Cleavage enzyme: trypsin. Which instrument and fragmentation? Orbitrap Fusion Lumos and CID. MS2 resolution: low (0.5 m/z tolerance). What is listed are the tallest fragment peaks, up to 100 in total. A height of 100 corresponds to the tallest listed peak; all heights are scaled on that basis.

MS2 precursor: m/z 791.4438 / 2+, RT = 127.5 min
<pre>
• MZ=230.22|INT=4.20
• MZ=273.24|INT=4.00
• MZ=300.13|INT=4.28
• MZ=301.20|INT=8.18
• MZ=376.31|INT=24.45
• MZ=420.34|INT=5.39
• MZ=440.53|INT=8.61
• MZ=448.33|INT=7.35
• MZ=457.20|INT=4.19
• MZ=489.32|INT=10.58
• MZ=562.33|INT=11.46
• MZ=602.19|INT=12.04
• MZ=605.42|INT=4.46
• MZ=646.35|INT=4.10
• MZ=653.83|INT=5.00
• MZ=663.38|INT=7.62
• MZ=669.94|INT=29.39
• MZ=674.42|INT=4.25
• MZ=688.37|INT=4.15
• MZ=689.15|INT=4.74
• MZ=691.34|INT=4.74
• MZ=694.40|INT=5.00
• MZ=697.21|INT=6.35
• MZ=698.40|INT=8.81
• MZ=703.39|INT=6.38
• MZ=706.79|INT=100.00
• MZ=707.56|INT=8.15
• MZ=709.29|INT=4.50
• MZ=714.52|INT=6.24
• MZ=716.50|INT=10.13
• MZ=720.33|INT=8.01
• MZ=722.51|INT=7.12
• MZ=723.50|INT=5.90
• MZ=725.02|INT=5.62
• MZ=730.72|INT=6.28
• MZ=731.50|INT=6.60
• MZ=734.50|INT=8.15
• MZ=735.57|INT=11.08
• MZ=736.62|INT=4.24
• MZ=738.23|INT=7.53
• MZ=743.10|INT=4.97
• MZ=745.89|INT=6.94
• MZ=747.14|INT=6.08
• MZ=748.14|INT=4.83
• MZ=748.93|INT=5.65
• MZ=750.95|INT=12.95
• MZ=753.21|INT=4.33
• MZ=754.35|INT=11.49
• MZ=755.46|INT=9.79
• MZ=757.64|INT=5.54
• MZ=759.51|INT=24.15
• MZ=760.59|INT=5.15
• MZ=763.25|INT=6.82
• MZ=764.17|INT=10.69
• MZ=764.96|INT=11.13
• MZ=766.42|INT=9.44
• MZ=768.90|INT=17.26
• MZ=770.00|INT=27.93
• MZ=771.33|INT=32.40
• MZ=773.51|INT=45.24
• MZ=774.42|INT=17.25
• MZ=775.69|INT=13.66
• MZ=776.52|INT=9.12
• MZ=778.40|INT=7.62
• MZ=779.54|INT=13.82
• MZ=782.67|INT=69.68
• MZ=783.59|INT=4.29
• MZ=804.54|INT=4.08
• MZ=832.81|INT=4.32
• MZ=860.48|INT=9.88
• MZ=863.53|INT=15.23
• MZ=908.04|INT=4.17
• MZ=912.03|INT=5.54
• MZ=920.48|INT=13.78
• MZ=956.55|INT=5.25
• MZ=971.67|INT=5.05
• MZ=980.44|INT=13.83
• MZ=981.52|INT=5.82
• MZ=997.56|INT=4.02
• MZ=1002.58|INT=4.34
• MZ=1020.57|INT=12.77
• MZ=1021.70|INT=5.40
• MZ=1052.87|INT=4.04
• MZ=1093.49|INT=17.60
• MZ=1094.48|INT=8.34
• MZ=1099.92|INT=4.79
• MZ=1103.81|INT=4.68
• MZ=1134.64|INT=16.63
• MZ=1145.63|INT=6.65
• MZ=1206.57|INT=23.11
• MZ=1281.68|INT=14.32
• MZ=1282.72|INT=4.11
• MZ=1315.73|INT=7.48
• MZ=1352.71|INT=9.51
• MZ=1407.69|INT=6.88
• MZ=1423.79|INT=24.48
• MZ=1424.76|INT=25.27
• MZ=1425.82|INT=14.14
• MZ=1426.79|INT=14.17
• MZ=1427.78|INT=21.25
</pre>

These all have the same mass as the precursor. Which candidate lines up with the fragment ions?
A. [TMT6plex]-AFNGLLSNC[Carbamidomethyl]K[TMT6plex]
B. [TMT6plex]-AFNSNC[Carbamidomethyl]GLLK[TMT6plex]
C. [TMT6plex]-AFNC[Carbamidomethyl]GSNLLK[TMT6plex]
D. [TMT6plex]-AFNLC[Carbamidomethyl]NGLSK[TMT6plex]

The answer is C.

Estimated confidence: high, 99%
Labelled peaks: precursor-H2O^2 = 782.67, y(1) = 376.31, b(9) = 1206.57, b(8) = 1093.49, y(8) = 1134.64, y(9) = 1281.68, b(7) = 980.44, y(7) = 1020.57, b(3) = 562.33, y(2) = 489.32, y(4) = 716.50, y(6) = 860.48, y(4)-H2O = 698.40, b(8) isotope = 1094.48, b(1) = 301.20, b(2) = 448.33, b(7) isotope = 981.52, y(7) isotope = 1021.70, a(2) = 420.34, a(4) = 694.40, y(7)-H2O = 1002.58, y(9) isotope = 1282.72, a(1) = 273.24